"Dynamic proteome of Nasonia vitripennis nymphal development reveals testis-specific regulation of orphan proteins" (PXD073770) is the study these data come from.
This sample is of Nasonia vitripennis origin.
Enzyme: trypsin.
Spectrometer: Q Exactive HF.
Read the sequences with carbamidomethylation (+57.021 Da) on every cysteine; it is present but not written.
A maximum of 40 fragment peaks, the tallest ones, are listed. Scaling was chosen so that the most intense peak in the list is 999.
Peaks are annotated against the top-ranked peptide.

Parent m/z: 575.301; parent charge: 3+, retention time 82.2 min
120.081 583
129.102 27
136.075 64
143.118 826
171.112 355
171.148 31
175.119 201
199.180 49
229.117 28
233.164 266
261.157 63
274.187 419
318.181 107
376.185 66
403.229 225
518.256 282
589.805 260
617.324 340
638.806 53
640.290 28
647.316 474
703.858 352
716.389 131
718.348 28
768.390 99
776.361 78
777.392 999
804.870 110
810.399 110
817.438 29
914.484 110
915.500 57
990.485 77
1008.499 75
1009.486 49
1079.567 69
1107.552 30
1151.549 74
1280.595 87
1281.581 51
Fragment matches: 777.392 (y13 2+), 143.118 (a2), 120.081 (F immonium), 647.316 (y11 2+), 274.187 (y2), 171.112 (b2), 703.858 (y12 2+), 617.324 (y5), 518.256 (y4), 233.164 (int FI-CO), 589.805 (y10 2+), 403.229 (y3), 175.119 (y1), 716.389 (y6), 810.399 (b7), 914.484 (y8), 318.181 (b3), 768.390 (y13-H2O 2+), 990.485 (b9-H2O), 1008.499 (b9), 376.185 (int FID), 261.157 (int FI), 638.806 (y11-NH3 2+), 817.438 (y7), 229.117 (int ID)
Candidate: AVFIDLEPTVVDEVR plus a sodium ion in place of a proton (+21.982 Da), site not determined, fairly confident
Measured neutral mass: 1722.881 Da